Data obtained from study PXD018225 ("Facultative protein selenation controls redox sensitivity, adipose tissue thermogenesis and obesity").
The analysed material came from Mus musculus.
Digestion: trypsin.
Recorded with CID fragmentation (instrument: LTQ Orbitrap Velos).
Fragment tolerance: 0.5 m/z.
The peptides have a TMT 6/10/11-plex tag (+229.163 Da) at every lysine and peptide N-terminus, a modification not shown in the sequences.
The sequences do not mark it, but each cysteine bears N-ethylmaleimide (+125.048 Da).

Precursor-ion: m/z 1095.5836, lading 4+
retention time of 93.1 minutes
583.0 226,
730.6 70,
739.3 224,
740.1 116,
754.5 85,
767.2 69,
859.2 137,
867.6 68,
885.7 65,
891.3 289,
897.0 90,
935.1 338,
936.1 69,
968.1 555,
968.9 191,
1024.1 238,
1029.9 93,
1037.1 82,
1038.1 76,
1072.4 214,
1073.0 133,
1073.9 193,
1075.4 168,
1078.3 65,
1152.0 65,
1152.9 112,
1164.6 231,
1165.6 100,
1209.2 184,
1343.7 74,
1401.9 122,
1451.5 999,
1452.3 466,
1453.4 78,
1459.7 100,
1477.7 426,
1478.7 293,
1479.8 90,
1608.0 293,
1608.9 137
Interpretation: IPQEPRPSPEGDPSPPPPPTPMSALVPDTPPDTPPALK isolated at M+1 (weak, 40%); IPQ[Deamidated]EPRPSPEGDPSPPPPPTPMSALVPDTPPDTPPALK (very weak, 10%); none of these (weak, 50%)
Annotation for the leading candidate: 583.0: y9^2, 739.3: y12^2, 754.5: y5, 767.2: b12^2, 859.2: b14^2, 1152.0: b20^2, 1164.6: y9, 1165.6: y9 iso1, 1343.7: b10-NH3, 1401.9: b25^2, 1451.5: b26^2, 1459.7: y12-H2O, 1477.7: y12, 1478.7: y12 iso1, 1608.0: b29^2